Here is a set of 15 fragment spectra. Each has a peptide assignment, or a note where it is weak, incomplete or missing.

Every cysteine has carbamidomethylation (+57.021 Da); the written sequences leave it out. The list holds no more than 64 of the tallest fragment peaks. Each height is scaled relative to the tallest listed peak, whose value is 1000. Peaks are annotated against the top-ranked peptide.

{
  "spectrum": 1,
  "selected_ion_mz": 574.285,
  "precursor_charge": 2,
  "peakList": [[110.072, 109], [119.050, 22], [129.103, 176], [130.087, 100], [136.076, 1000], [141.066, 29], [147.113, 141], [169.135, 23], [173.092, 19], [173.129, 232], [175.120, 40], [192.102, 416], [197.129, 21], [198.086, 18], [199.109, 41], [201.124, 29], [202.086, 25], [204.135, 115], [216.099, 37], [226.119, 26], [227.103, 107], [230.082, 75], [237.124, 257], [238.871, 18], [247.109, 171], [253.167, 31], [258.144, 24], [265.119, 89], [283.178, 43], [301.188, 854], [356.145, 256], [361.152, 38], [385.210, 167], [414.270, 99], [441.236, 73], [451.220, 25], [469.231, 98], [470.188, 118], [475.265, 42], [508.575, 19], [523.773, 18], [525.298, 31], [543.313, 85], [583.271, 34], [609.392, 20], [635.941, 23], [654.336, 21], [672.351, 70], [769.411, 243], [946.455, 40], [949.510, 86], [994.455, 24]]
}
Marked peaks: y1 at 147.113, y2 at 204.135, y3 at 301.188, y4 at 414.270, y5 at 543.313, y7 at 769.411, y7 2+ at 385.210, b2 at 265.119, y1-H2O at 129.103, y1-NH3 at 130.087, y3-H2O at 283.178, b2-H2O at 247.109, b3-H2O at 361.152, a2 at 237.124, int(TN-H2O) at 198.086, int(PE-CO) at 199.109, int(TN) at 216.099, int(PE) at 227.103, int(PEE) at 356.145, int(PEEL) at 469.231, int(NPEE) at 470.188, imm. Y at 136.076
Leading candidate: YTNPEELPGK
Match confidence: 99%
Elemental formula: C51H78N12O18

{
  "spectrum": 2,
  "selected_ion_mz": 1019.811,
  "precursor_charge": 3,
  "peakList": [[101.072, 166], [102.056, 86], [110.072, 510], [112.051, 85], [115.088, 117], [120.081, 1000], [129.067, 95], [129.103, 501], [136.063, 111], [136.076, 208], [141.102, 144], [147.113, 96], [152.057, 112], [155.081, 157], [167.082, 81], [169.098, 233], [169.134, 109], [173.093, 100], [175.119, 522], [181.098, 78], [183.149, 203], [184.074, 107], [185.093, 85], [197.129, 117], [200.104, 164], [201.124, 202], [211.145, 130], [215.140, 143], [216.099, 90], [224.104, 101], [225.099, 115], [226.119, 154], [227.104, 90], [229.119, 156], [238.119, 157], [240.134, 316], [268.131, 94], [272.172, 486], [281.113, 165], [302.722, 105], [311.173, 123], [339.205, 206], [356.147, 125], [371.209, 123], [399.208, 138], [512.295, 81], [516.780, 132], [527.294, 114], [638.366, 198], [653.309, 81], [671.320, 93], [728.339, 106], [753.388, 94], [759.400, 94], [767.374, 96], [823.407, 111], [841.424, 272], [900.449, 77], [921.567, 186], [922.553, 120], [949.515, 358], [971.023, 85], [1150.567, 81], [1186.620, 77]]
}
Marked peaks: y1 at 175.119, y5 at 638.366, y6 at 753.388, y8 at 949.515, b6 at 671.320, b7 at 728.339, b8 at 841.424, y5-NH3 2+ at 311.173, y9-H3PO4 2+ at 516.780, y11-H3PO4 at 1186.620, b6-H2O at 653.309, b8-H2O at 823.407, int(AAP) at 240.134, int(PIQ) at 339.205, imm. Q at 101.072, imm. E at 102.056, imm. H at 110.072, imm. F at 120.081
Leading candidate: LGHSEFGLPIQSAAPST(ph)PGT(ph)PVDSTFKR
Match confidence: 45%
Not ruled out: LGHSEFGLPIQSAAPS(ph)TPGT(ph)PVDSTFKR [30%]; LGHSEFGLPIQS(ph)AAPSTPGT(ph)PVDSTFKR [10%]; something unlisted [15%]
The peaks do not settle the modification site.

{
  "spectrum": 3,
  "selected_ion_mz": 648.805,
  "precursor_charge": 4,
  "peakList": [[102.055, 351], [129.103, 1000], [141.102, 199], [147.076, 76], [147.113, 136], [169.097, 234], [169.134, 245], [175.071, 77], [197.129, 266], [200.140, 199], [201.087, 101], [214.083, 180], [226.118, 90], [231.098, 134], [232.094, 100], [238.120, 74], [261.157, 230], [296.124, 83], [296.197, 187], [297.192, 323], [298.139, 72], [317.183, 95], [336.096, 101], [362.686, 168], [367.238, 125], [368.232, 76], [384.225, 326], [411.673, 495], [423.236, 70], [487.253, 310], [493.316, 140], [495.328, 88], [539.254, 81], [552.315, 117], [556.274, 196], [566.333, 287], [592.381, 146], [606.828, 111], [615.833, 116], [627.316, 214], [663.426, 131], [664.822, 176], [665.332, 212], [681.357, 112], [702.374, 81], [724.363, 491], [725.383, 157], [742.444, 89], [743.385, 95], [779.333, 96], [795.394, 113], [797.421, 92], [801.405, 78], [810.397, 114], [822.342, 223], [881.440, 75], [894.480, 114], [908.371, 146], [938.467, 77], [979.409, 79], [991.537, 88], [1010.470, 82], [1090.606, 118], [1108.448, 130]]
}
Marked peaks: y1 at 147.113, y2 at 261.157, y4 at 487.253, y7 at 822.342, y7 2+ at 411.673, b7 at 779.333, b8 at 908.371, b9 at 979.409, b10 at 1108.448, y1-H2O at 129.103, y5-H3PO4 at 556.274, y6-H3PO4 at 627.316, y7-H3PO4 at 724.363, y7-H3PO4 2+ at 362.686, y8-H3PO4 at 795.394, y9-H3PO4 at 894.480, y11-H3PO4 at 1090.606, b4-H3PO4 at 384.225, b6-H3PO4 at 552.315, b7-H3PO4 at 681.357, b8-H3PO4 at 810.397, b9-H3PO4 at 881.440, b10-H3PO4 at 1010.470, b14-H3PO4 2+ at 702.374, int(PVV) at 296.197, int(PAK) at 297.192, int(PAE) at 298.139, int(PAS(ph)) at 336.096, int(PAKPV) at 493.316, int(PAKPVV) at 592.381, imm. E at 102.055
Leading candidate: KTAT(ph)PAEEAEPAKPVVAPAS(ph)PENK
Match confidence: 85%
Not ruled out: KT(ph)ATPAEEAEPAKPVVAPAS(ph)PENK [10%]
The peaks do not settle the modification site.
Elemental formula: C106H176N28O43P2

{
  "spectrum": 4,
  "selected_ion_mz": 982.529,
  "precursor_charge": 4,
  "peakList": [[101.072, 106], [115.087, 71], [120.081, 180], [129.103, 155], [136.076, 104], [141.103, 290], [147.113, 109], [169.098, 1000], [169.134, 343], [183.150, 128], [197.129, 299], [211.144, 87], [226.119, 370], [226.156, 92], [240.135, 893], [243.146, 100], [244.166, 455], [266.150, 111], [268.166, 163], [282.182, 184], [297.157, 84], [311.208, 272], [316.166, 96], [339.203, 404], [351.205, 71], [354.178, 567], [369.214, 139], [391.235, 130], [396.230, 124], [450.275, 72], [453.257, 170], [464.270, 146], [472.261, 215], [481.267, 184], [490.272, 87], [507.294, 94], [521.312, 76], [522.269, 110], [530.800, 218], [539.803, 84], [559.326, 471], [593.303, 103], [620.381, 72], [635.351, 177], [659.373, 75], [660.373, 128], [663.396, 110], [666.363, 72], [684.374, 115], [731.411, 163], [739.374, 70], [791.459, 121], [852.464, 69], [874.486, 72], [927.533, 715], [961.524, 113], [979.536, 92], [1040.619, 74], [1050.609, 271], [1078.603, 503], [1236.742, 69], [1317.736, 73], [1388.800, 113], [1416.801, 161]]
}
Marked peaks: y1 at 147.113, y2 at 244.166, y3 at 391.235, y5 at 559.326, y6 at 660.373, y7 at 731.411, y9 at 927.533, y9 2+ at 464.270, y10 at 1040.619, y12 at 1236.742, b4 at 453.257, b6 at 663.396, b7 at 791.459, b7 2+ at 396.230, b9 at 979.536, b9 2+ at 490.272, b10 at 1078.603, b10 2+ at 539.803, b13 at 1317.736, b13 2+ at 659.373, b14 at 1416.801, y1-H2O at 129.103, y2-H2O at 226.156, b8-H2O at 874.486, b9-H2O at 961.524, b9-H2O 2+ at 481.267, b10-H2O 2+ at 530.800, a10 at 1050.609, a14 at 1388.800, int(PAA) at 240.135, int(VPA) at 268.166, int(PAL) at 282.182, int(PAQ) at 297.157, int(PAF) at 316.166, int(QPI) at 339.203, int(PQQ) at 354.178, int(PVAT) at 369.214, int(PAQPI) at 507.294, int(PQQPA) at 522.269, int(PQQPAA) at 593.303, int(PAQPIQ) at 635.351, imm. Q at 101.072, imm. F at 120.081, imm. Y at 136.076
Leading candidate: RPAQPIQTSVPAAVPALPQQPAAYAS(ph)PVIPVATPAFPK
Match confidence: 75%
Not ruled out: RPAQPIQTSVPAAVPALPQQPAAY(ph)ASPVIPVATPAFPK [10%]
The peaks do not settle the modification site.

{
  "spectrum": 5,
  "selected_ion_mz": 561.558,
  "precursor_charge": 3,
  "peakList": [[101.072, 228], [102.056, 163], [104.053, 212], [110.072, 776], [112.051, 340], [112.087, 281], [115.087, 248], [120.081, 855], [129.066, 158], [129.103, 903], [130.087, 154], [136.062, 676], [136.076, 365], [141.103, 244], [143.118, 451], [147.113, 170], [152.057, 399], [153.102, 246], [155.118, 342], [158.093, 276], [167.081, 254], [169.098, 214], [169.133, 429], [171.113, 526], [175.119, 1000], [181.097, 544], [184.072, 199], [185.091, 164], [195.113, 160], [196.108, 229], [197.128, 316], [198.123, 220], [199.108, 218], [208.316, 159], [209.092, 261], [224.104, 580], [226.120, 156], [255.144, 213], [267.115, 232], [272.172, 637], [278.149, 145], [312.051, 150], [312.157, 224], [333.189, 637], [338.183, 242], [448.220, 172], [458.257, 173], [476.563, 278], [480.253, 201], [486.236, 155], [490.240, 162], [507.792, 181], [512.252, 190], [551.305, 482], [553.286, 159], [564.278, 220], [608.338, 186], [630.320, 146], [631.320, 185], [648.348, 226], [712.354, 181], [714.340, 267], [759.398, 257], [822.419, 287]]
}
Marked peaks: y1 at 175.119, y3 at 333.189, y4 at 448.220, y7 at 759.398, y8 2+ at 458.257, y9 2+ at 507.792, y10 2+ at 551.305, y11 2+ at 631.320, y1-NH3 at 158.093, imm. R-NH3 at 112.087
Leading candidate: S(ph)S(ph)SCSVRPTLDTGR
Match confidence: 35%
Not ruled out: S(ph)SS(ph)CSVRPTLDTGR [30%]; SS(ph)S(ph)CSVRPTLDTGR [30%]
The peaks do not settle the modification site.

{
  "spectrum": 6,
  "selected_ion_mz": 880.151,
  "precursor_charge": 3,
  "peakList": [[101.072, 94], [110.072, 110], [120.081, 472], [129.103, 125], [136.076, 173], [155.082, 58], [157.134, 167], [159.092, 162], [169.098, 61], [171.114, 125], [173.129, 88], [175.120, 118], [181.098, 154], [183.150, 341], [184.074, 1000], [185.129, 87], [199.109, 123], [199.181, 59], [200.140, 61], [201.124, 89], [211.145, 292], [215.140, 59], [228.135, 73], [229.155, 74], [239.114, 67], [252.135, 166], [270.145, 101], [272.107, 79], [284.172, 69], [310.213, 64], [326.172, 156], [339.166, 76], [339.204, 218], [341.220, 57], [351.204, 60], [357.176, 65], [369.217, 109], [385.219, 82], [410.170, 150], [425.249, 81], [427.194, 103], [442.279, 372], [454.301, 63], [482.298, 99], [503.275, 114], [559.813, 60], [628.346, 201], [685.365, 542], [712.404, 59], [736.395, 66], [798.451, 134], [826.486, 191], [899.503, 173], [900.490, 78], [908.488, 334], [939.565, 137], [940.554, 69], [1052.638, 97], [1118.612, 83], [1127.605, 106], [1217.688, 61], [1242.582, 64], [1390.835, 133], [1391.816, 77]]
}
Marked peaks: y1 at 175.120, y4 at 442.279, y6 at 628.346, y7 at 685.365, y8 at 798.451, y9 at 899.503, y11 at 1127.605, b2 at 169.098, b3 at 270.145, b4 at 369.217, b5 at 482.298, b10 at 908.488, b12 at 1118.612, b13 at 1217.688, y4-NH3 at 425.249, b3-H2O at 252.135, b4-H2O at 351.204, a4 at 341.220, a5 at 454.301, int(LGG) at 228.135, int(VLP) at 310.213, int(LGGE) at 357.176, int(FFD) at 410.170, int(PASGN) at 427.194, imm. F at 120.081
Leading candidate: APTVLPASGNPLVFFDITLGGEPLGR
Match confidence: 99%
Elemental formula: C122H192N30O35

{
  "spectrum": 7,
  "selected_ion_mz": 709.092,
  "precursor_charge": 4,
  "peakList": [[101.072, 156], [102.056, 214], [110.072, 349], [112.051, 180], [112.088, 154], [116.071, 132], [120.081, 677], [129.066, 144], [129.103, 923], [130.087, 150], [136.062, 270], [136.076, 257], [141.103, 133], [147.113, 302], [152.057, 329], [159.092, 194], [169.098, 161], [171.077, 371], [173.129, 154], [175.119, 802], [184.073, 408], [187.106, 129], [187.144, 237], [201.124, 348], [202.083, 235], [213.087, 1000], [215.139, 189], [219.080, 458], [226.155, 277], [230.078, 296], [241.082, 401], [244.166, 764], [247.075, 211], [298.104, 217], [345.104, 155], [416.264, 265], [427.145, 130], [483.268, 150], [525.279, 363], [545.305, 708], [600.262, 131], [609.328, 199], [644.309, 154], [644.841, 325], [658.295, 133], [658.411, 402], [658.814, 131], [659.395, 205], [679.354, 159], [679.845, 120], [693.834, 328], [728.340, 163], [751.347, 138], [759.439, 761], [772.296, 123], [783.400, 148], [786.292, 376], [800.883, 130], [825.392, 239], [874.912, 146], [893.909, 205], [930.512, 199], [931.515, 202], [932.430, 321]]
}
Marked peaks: y1 at 175.119, y3 at 416.264, y4 at 545.305, y6 at 759.439, b13 2+ at 693.834, b2-NH3 2+ at 120.081, b5-H3PO4 at 483.268, b10-H3PO4 2+ at 525.279, b12-H3PO4 2+ at 609.328, b13-H3PO4 2+ at 644.841, b14-H2O 2+ at 728.340, b18-H3PO4 2+ at 874.912, b19-H3PO4 2+ at 932.430, imm. Q at 101.072, imm. E at 102.056, imm. R-NH3 at 112.088
Leading candidate: RVGTS(ph)PRPESPAASNSGDDLTIEQLR
Match confidence: 50%
Not ruled out: RVGTSPRPES(ph)PAASNSGDDLTIEQLR [25%]; RVGT(ph)SPRPESPAASNSGDDLTIEQLR [15%]
The peaks do not settle the modification site.

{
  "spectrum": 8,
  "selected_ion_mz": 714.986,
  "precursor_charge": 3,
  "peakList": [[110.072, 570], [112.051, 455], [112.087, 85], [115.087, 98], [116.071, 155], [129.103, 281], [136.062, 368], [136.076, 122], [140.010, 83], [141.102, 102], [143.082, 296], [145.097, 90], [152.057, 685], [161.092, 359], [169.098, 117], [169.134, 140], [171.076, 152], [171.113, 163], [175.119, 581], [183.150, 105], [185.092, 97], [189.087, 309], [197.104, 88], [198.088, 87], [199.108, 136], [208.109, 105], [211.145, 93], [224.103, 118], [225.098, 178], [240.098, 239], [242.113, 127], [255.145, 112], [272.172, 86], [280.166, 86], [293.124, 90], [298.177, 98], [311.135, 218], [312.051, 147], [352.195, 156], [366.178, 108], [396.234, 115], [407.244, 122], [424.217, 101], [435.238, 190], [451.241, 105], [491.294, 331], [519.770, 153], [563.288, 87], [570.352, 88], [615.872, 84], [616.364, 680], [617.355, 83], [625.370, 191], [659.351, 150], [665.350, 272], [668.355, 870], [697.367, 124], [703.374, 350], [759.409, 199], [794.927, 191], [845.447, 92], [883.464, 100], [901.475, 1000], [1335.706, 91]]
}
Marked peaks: y1 at 175.119, y4 at 491.294, y6 at 703.374, y8 at 901.475, y8 2+ at 451.241, y9 2+ at 519.770, y10 2+ at 563.288, y12 at 1335.706, y12 2+ at 668.355, b2 at 189.087, y8-H2O at 883.464, y12-H2O 2+ at 659.351, y14-H3PO4 2+ at 759.409, y15-H3PO4 2+ at 794.927, y16-H3PO4 2+ at 845.447, b2-H2O at 171.076, a2 at 161.092, int(PT-CO) at 171.113, int(IP-CO) at 183.150, int(SH-CO) at 197.104, int(PT) at 199.108, int(IP) at 211.145, int(SH) at 225.098, int(PLS-H2O) at 280.166, int(PLS) at 298.177, int(PLSH) at 435.238, imm. H at 110.072, imm. R-NH3 at 112.087
Leading candidate: TSS(ph)TAS(ph)IPLSHPTPDTSKR
Match confidence: 65%
Not ruled out: TS(ph)STAS(ph)IPLSHPTPDTSKR [20%]; T(ph)SSTAS(ph)IPLSHPTPDTSKR [10%]
The peaks do not settle the modification site.

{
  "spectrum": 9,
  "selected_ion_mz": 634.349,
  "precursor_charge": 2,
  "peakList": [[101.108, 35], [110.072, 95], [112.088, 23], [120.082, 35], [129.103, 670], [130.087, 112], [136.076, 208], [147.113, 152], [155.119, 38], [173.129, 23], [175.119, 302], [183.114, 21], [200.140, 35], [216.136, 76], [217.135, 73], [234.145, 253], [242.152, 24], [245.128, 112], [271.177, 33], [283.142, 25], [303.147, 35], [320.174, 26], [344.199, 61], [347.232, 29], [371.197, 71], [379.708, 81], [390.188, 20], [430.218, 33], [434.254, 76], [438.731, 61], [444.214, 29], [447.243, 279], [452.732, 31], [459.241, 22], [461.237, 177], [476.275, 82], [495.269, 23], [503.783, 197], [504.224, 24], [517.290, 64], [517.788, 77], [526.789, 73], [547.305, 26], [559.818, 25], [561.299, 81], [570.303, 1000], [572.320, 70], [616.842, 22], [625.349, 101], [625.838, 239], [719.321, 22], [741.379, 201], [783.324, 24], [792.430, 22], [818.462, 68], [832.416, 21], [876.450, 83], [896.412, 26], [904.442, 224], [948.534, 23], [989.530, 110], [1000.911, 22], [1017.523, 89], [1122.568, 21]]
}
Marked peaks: y1 at 147.113, y2 at 234.145, y3 at 347.232, y7 at 792.430, y8 at 948.534, b2 at 320.174, b3 at 476.275, b6 2+ at 379.708, b7 2+ at 461.237, b8 2+ at 517.788, b9 2+ at 561.299, y1-H2O at 129.103, y1-NH3 at 130.087, y2-H2O at 216.136, b2-NH3 at 303.147, b3-NH3 at 459.241, b6-NH3 at 741.379, b6-NH3 2+ at 371.197, b7-NH3 at 904.442, b7-NH3 2+ at 452.732, b8-NH3 at 1017.523, p-H2O 2+ at 625.349, p-NH3 2+ at 625.838, int(PAN) at 283.142, imm. K at 101.108, imm. R-NH3 at 112.088, imm. Y at 136.076
Leading candidate: YRRPANYISK
Match confidence: 99%
Elemental formula: C57H90N18O15

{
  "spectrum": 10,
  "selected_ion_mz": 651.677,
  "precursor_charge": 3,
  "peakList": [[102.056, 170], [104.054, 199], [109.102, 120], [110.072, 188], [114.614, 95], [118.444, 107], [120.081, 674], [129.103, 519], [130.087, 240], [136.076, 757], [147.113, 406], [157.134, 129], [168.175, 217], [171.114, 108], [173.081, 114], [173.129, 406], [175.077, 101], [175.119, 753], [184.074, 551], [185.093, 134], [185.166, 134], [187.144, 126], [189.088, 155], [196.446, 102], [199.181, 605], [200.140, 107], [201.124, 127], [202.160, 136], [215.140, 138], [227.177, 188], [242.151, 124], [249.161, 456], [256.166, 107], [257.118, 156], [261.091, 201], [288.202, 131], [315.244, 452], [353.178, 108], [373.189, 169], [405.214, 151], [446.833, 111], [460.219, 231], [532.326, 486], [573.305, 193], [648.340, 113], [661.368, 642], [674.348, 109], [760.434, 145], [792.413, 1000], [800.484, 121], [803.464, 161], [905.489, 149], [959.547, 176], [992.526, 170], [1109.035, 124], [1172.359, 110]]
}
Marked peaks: y1 at 175.119, y2 at 288.202, y4 at 532.326, y5 at 661.368, y6 at 792.413, y7 at 905.489, y8 at 992.526, b2 at 185.093, b5 at 460.219, b6 at 573.305, b7 at 674.348, int(GAI) at 242.151, int(PFGA) at 373.189, imm. E at 102.056, imm. M at 104.054, imm. F at 120.081
Leading candidate: SPFGAITSSLSLMEMLIR
Match confidence: 99%
Elemental formula: C86H145N21O26S2

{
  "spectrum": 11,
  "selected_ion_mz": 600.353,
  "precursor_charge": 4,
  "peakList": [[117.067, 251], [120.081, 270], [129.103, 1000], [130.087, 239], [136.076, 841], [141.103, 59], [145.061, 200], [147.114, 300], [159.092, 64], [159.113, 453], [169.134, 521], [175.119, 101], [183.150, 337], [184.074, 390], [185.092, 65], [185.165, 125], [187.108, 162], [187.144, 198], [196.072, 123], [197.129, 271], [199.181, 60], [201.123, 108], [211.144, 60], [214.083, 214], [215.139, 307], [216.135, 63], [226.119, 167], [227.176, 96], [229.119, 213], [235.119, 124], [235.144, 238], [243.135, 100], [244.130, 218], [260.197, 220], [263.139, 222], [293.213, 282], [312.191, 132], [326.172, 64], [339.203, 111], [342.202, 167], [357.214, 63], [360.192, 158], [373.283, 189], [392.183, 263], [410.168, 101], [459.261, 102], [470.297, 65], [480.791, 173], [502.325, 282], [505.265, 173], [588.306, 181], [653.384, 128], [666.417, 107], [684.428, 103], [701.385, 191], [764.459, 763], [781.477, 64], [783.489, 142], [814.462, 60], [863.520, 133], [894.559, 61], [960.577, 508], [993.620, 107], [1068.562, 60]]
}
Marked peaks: y1 at 147.114, y2 at 260.197, y3 at 373.283, y3 2+ at 187.144, y4 at 502.325, y6 at 764.459, y7 at 863.520, y8 at 960.577, y8 2+ at 480.791, b2 at 145.061, y1-H2O at 129.103, y1-NH3 at 130.087, b3-H2O at 214.083, a2 at 117.067, int(PIT) at 312.191, int(DPI) at 326.172, int(LLD) at 342.202, int(LDK) at 357.214, int(PVY) at 360.192, int(YVE) at 392.183, int(VPVY) at 459.261, int(LLDK) at 470.297, int(YVEL) at 505.265, int(PVYVE) at 588.306, int(PITLLD) at 653.384, int(PVYVEL) at 701.385, imm. Y at 136.076
Leading candidate: GSSVDPITLLDKLVPVYVELLK
Match confidence: 90%
Elemental formula: C112H188N24O33

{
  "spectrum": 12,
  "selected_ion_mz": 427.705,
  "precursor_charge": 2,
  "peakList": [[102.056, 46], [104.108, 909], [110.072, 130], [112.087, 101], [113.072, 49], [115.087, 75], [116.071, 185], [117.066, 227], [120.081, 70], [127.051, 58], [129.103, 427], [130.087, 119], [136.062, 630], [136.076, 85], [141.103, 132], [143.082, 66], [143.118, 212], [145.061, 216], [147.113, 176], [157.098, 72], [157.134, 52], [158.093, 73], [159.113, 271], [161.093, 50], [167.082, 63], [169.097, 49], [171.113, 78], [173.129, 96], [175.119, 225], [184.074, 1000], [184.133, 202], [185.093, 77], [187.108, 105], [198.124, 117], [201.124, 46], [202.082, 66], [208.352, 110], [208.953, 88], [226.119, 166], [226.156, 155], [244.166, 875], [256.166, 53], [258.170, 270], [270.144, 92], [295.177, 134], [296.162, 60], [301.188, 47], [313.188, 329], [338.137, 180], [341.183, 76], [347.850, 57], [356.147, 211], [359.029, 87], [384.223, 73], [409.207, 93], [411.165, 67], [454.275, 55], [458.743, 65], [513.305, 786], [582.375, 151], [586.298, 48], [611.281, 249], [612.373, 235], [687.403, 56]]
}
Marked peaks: y1 at 147.113, y2 at 244.166, y3 at 411.165, y5 at 611.281, b2 at 145.061, y1-H2O at 129.103, y1-NH3 at 130.087, y2-H2O at 226.156, y3-H3PO4 at 313.188, y5-H3PO4 at 513.305, y6-H3PO4 at 612.373, b2-H2O at 127.051, b3-H2O at 226.119, a2 at 117.066
Leading candidate: GSVSLS(ph)PK
Match confidence: 99%
Elemental formula: C33H60N9O15P

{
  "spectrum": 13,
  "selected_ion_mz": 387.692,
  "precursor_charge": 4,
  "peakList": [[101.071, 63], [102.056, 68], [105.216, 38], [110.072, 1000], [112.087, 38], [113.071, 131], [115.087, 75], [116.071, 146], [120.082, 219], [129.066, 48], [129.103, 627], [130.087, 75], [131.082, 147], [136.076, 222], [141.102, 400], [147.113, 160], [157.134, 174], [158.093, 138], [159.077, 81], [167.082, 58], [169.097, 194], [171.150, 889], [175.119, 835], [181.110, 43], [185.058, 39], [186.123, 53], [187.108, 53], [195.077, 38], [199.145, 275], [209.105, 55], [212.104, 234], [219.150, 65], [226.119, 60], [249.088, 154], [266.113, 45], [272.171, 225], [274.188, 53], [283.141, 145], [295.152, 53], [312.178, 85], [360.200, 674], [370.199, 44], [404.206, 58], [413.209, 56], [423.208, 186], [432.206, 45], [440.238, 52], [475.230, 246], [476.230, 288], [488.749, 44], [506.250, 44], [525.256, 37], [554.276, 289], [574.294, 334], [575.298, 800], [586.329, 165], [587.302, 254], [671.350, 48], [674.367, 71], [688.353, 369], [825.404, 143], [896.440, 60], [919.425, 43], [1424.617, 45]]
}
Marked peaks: y1 at 175.119, y2 at 312.178, y3 at 440.238, y4 at 587.302, y5 at 688.353, y6 at 825.404, y6 2+ at 413.209, y7 at 896.440, y9 2+ at 554.276, b2 at 159.077, y1-NH3 at 158.093, y2-NH3 at 295.152, y3-NH3 at 423.208, y6-H2O 2+ at 404.206, a2 at 131.082, int(NPA) at 283.141, imm. Q at 101.071, imm. H at 110.072, imm. R-NH3 at 112.087, imm. F at 120.082
Leading candidate: ASNPAPNAHTFQHR
Match confidence: 99%
Elemental formula: C66H98N24O20

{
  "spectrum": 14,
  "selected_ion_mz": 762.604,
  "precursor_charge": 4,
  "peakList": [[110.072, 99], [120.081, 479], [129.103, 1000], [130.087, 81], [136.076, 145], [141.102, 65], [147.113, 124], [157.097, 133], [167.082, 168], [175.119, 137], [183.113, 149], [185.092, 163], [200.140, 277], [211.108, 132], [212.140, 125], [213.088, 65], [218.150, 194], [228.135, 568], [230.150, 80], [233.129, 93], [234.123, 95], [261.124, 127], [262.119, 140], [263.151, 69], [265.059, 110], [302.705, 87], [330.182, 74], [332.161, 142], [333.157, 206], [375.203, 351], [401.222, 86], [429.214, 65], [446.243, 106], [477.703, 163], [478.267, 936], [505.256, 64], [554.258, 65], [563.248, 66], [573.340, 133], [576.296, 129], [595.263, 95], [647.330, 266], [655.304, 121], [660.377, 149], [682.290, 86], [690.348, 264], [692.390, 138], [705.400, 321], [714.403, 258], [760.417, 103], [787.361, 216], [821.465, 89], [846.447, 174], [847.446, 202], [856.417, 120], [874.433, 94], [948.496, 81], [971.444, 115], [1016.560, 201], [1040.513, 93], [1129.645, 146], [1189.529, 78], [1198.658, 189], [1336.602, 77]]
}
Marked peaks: y1 at 147.113, y2 at 218.150, y4 at 478.267, y6 at 690.348, y8 at 874.433, b2 at 228.135, b3 at 375.203, b4 at 446.243, y1-H2O at 129.103, y1-NH3 at 130.087, y8-H2O at 856.417, y10-H2O at 1040.513, b2-NH3 at 211.108, b4-NH3 at 429.214, a2 at 200.140, int(FPS) at 332.161, int(NFA) at 333.157, int(PPSASN) at 554.258, imm. H at 110.072, imm. F at 120.081, imm. Y at 136.076
Leading candidate: INFAKPPSASNT(ph)PGHDGAFPSPSPDPYAK
Match confidence: 35%
Not ruled out: INFAKPPSASNTPGHDGAFPS(ph)PSPDPYAK [20%]; INFAKPPS(ph)ASNTPGHDGAFPSPSPDPYAK [10%]; INFAKPPSAS(ph)NTPGHDGAFPSPSPDPYAK [10%]; something unlisted [25%]
The peaks do not settle the modification site.

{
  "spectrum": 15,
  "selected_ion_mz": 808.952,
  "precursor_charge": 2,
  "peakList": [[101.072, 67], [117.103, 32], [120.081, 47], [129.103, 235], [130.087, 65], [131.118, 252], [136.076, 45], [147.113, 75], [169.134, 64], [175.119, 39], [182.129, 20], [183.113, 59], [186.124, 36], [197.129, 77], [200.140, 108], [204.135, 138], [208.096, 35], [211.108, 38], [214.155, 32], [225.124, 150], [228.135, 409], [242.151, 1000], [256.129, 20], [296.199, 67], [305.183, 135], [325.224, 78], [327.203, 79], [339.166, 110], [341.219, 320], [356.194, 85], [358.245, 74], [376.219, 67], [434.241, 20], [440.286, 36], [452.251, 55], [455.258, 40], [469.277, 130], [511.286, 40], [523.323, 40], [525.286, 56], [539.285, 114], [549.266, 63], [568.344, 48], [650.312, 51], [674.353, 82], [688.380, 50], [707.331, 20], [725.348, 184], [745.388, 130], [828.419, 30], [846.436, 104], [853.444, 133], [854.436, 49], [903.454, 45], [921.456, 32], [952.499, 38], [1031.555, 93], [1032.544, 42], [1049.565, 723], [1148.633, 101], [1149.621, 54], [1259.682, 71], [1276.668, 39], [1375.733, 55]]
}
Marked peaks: y1 at 147.113, y2 at 204.135, y3 at 305.183, y4 at 376.219, y5 at 539.285, y7 at 725.348, y8 at 853.444, y10 at 1049.565, y10 2+ at 525.286, y11 at 1148.633, y13 2+ at 688.380, b2 at 242.151, b3 at 341.219, b4 at 469.277, b5 at 568.344, y1-H2O at 129.103, y1-NH3 at 130.087, y2-H2O at 186.124, y6-H2O at 650.312, y7-H2O at 707.331, y10-H2O at 1031.555, y10-NH3 at 1032.544, b2-NH3 at 225.124, b4-NH3 at 452.251, a2 at 214.155, int(VP-CO) at 169.134, int(VP) at 197.129, int(QV-CO) at 200.140, int(QV) at 228.135, int(VPV) at 296.199, int(PVK) at 325.224, int(VQV) at 327.203, int(QVQ) at 356.194, int(PVKGE) at 511.286, int(PVKGEY) at 674.353, imm. Q at 101.072, imm. Y at 136.076
Leading candidate: LQVQVPVKGEYATGK
Match confidence: 99%
Elemental formula: C73H121N19O22

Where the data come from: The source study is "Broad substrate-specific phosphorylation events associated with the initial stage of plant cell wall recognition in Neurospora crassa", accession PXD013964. Species sampled: Neurospora crassa. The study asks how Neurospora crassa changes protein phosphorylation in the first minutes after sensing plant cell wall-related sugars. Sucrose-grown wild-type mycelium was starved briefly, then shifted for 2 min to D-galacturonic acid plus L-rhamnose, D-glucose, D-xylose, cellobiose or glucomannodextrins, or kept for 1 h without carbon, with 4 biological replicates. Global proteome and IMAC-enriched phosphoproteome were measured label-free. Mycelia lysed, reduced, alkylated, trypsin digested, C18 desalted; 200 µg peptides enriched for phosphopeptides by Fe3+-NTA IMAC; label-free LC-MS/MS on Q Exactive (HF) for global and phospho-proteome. The digesting enzyme was trypsin.